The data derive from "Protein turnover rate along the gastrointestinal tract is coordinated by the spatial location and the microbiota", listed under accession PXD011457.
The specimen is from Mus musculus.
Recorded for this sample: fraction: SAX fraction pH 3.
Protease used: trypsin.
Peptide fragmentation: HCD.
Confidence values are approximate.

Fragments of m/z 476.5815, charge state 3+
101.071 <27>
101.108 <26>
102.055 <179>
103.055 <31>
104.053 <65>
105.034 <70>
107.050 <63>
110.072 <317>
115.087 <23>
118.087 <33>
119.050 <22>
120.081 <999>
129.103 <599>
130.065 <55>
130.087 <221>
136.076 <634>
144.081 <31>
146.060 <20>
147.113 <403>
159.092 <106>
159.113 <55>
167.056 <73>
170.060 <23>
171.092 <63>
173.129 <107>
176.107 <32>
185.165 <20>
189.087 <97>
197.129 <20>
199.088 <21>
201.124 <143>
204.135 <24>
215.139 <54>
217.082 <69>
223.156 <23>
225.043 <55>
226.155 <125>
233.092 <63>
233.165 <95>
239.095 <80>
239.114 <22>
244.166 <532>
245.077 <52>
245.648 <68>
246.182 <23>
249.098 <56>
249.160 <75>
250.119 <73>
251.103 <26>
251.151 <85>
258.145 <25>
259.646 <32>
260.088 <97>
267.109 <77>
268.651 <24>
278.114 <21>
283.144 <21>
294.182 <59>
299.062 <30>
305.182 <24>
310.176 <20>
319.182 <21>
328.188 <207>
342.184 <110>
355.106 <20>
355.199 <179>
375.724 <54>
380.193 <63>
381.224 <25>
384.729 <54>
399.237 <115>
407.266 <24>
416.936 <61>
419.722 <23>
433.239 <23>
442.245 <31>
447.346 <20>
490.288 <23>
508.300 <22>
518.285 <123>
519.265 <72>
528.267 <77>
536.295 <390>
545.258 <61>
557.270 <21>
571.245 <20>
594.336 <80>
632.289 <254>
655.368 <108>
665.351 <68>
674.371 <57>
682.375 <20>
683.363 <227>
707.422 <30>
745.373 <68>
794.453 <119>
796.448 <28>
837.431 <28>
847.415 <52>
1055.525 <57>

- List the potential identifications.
  ELRHFISGDEPK [near certain, 99%]

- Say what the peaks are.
  101.108  imm. K
102.055  a1
110.072  imm. H
120.081  imm. F
129.103  y1-H2O
130.087  y1-NH3
147.113  y1
173.129  internal IS-CO
201.124  internal IS
215.139  a2
217.082  internal DE-CO
226.155  y2-H2O
244.166  y2
245.077  internal DE
258.145  internal ISG
259.646  b4-H2O(2+)
260.088  internal SGD
268.651  b4(2+)
342.184  b5(2+)
355.199  y3-H2O
381.224  b3-H2O
399.237  b3
433.239  b7-H2O(2+)
442.245  b7(2+)
508.300  a4
518.285  b4-H2O
519.265  b4-NH3
528.267  b9(2+)
536.295  b4
545.258  y5
632.289  y6
655.368  a5
665.351  b5-H2O
683.363  b5
745.373  y7
796.448  b6
1055.525  b9

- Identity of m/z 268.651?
  The ion b4(2+) accounts for m/z 268.651: the first 4 residues (ELRH), charge 2+.

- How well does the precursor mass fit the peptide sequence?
  theoretical_mz=476.5808; error=+1.5 ppm.

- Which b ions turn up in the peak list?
  b3, b4, b5, b6, b7 and b9.

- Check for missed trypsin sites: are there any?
  n = 1; after R3.